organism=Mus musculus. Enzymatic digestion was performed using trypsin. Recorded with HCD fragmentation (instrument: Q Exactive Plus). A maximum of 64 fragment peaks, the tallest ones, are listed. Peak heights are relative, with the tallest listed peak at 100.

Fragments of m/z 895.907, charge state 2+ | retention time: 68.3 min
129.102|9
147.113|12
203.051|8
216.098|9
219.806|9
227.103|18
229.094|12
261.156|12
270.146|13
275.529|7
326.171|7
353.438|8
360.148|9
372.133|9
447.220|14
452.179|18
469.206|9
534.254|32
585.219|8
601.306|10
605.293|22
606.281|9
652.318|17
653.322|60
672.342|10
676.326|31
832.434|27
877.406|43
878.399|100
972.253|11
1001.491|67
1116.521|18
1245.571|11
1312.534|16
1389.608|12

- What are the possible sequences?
  VSTNGSEDPEVAASGENK
Conf.: 99%

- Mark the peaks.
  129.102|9 y1-H2O
147.113|12 y1
203.051|8 ?
216.098|9 ASG internal
219.806|9 ?
227.103|18 ?
229.094|12 ?
261.156|12 y2
270.146|13 b3-H2O
275.529|7 ?
326.171|7 PEV internal
353.438|8 ?
360.148|9 ?
372.133|9 ?
447.220|14 y4
452.179|18 ?
469.206|9 ?
534.254|32 y5
585.219|8 ?
601.306|10 ?
605.293|22 y6
606.281|9 ?
652.318|17 ?
653.322|60 ?
672.342|10 ?
676.326|31 y7
832.434|27 ?
877.406|43 ?
878.399|100 ?
972.253|11 ?
1001.491|67 y10
1116.521|18 y11
1245.571|11 y12
1312.534|16 ?
1389.608|12 y14

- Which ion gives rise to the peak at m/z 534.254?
  Ion y5 is the peak at m/z 534.254: the last 5 residues (SGENK), charge 1+.